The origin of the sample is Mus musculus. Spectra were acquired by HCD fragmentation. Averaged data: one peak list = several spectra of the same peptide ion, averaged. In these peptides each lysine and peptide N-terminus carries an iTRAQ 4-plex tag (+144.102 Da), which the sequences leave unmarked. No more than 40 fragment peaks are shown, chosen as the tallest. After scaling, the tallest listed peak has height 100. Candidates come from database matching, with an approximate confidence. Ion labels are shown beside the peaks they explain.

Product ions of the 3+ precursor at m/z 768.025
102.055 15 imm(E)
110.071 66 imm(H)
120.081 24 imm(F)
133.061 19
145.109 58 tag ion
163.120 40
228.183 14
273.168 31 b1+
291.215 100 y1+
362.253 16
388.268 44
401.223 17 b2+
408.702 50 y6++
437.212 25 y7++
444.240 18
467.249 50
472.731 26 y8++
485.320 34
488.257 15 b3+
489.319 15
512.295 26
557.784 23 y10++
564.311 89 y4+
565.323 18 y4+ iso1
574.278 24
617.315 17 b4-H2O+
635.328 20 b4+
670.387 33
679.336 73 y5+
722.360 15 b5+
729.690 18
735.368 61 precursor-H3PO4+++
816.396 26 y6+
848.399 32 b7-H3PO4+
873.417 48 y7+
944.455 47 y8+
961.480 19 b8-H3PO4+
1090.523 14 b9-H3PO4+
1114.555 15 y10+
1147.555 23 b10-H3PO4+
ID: QQSFSGS(ph)LEGLAGHDGSEK - moderate or QQSFS(ph)GSLEGLAGHDGSEK - very weak
Localization is not certain.
Taxon: Mus musculus